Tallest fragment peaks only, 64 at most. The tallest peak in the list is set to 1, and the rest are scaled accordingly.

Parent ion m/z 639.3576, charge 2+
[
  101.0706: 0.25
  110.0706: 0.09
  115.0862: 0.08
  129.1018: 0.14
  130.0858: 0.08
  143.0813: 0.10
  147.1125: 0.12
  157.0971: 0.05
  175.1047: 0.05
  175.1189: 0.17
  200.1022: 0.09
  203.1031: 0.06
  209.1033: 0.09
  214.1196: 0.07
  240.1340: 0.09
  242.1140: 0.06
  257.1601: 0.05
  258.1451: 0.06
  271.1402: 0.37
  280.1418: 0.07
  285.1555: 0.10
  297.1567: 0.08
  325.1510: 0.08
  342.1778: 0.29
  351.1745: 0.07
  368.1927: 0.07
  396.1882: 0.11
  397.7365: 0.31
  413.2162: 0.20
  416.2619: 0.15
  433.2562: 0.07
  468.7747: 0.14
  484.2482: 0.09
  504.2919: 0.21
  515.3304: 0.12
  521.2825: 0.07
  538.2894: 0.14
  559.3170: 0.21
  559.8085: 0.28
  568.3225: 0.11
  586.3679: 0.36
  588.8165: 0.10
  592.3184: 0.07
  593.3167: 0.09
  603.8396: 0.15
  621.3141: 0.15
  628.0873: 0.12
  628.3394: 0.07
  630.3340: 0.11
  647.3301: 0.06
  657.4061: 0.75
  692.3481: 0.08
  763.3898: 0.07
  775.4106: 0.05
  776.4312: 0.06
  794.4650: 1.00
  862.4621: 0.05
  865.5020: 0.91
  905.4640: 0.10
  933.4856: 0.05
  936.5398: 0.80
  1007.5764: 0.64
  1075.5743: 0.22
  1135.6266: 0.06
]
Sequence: AAQAAAHAAVAAVR [near certain, 99%]
PTMs: none
Chemical formula: C54H92N20O16
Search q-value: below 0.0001
Assignments:
[
  101.0706: 0.25 Imm-Q
  110.0706: 0.09 Imm-H
  115.0862: 0.08 a2
  129.1018: 0.14 unassigned
  130.0858: 0.08 unassigned
  143.0813: 0.10 b2
  147.1125: 0.12 unassigned
  157.0971: 0.05 unassigned
  175.1047: 0.05 unassigned
  175.1189: 0.17 y1
  200.1022: 0.09 AQ internal
  203.1031: 0.06 unassigned
  209.1033: 0.09 AH internal
  214.1196: 0.07 AAA internal
  240.1340: 0.09 unassigned
  242.1140: 0.06 unassigned
  257.1601: 0.05 y2-NH3
  258.1451: 0.06 unassigned
  271.1402: 0.37 b3
  280.1418: 0.07 AAH internal
  285.1555: 0.10 unassigned
  297.1567: 0.08 unassigned
  325.1510: 0.08 b4-NH3
  342.1778: 0.29 b4
  351.1745: 0.07 unassigned
  368.1927: 0.07 unassigned
  396.1882: 0.11 b5-NH3
  397.7365: 0.31 y8(2+)
  413.2162: 0.20 b5
  416.2619: 0.15 y4
  433.2562: 0.07 y9(2+)
  468.7747: 0.14 y10(2+)
  484.2482: 0.09 b6
  504.2919: 0.21 y11(2+)
  515.3304: 0.12 y5
  521.2825: 0.07 unassigned
  538.2894: 0.14 unassigned
  559.3170: 0.21 unassigned
  559.8085: 0.28 y12-NH3(2+)
  568.3225: 0.11 y12(2+)
  586.3679: 0.36 y6
  588.8165: 0.10 unassigned
  592.3184: 0.07 unassigned
  593.3167: 0.09 a7
  603.8396: 0.15 y13(2+)
  621.3141: 0.15 b7
  628.0873: 0.12 unassigned
  628.3394: 0.07 unassigned
  630.3340: 0.11 unassigned
  647.3301: 0.06 unassigned
  657.4061: 0.75 y7
  692.3481: 0.08 b8
  763.3898: 0.07 b9
  775.4106: 0.05 unassigned
  776.4312: 0.06 unassigned
  794.4650: 1.00 y8
  862.4621: 0.05 b10
  865.5020: 0.91 y9
  905.4640: 0.10 unassigned
  933.4856: 0.05 b11
  936.5398: 0.80 y10
  1007.5764: 0.64 y11
  1075.5743: 0.22 unassigned
  1135.6266: 0.06 y12
]

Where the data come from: The sample was sourced from Toxoplasma gondii ME49. Experimental condition: strain: ME49; extract: in-gel tryptic digest. Proteins were digested with trypsin. The instrument used was Orbitrap Eclipse.